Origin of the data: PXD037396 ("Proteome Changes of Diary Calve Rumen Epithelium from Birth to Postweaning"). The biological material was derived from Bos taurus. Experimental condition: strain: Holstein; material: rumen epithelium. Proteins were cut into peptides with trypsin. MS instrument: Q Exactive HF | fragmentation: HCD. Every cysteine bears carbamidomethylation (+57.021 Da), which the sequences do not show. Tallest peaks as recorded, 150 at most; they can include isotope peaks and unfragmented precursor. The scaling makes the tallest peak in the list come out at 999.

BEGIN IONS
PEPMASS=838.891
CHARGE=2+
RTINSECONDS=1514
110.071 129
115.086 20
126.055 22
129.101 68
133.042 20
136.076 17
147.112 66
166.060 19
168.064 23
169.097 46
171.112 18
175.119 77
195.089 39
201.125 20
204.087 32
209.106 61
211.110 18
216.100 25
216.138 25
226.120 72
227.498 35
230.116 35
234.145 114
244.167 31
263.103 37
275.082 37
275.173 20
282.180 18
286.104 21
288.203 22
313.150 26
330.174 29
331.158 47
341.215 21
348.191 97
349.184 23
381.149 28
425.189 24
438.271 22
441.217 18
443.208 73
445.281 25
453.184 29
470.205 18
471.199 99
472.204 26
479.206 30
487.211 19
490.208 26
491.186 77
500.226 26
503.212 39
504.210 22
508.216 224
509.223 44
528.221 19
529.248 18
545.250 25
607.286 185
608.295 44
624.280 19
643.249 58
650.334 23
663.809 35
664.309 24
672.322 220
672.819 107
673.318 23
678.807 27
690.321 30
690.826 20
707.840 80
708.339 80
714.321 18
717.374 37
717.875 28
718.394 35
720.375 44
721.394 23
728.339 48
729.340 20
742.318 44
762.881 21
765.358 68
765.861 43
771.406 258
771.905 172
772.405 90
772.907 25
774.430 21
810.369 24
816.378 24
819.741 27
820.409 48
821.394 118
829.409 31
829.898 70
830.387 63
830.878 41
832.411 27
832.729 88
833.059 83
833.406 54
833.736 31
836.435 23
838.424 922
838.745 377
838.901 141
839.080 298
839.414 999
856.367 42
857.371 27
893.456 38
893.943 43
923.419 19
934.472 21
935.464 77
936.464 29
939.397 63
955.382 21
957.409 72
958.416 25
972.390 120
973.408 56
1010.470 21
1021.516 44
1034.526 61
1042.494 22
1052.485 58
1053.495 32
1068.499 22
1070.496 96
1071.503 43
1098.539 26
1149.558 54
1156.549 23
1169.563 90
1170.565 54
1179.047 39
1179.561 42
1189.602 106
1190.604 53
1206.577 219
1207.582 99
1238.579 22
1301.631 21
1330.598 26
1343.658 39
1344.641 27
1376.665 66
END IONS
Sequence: FN[Deamidated]AHGDVNTIVCNSK (prob. 99%)
Formula: C70H109N21O25S
Calculated mass: 1675.7624 Da
Share of listed intensity explained: 39%
Bond coverage: 14 of 14
Measured neutral mass: 1675.767 Da
Residues the ladder does not order: none
Labelled peaks: 508.216: y4, 672.322: y12^2+, 1206.577: y11, 607.286: y5, 110.071: Imm-H, 234.145: y2, 672.819: y12^2+ 13C, 1207.582: y11 13C, 471.199: b4, 348.191: y3, 1070.496: b10, 1169.563: b11, 708.339: y13^2+ 13C, 707.840: y13^2+, 935.464: y8, 491.186: y4-NH3, 443.208: a4, 957.409: b9, 829.898: p-H2O^2+, 129.101: y1-H2O, 765.358: y14^2+, 147.112: y1, 939.397: b9-H2O, 830.387: p-NH3^2+, 1034.526: y9, 643.249: b6, 1052.485: b10-H2O, 1170.565: b11 13C, 1149.558: y10, 331.158: y3-NH3, 509.223: y4 13C, 742.318: b7, 608.295: y5 13C, 720.375: y6, 1071.503: b10 13C, 765.861: y14^2+ 13C, 856.367: b8, 195.089: int. HG, 1343.658: y12, 263.103: b2, 275.082: int. CN, 663.809: y12-NH3^2+, 1053.495: b10-H2O 13C, 479.206: b9^2+, 453.184: b4-H2O, 936.464: y8 13C, 330.174: y3-H2O, 381.149: int. N[Deamidated]AHG, 857.371: b8 13C, 490.208: y4-H2O, 500.226: a5, 472.204: b4 13C, 216.138: y2-H2O, 958.416: b9 13C, 216.100: int. NT, 664.309: y12-NH3^2+ 13C, 673.318: y12^2+ 13C2, 1042.494: a10, 133.042: Imm-C(cam), 528.221: b5, 470.205: b9-H2O^2+, 714.321: a7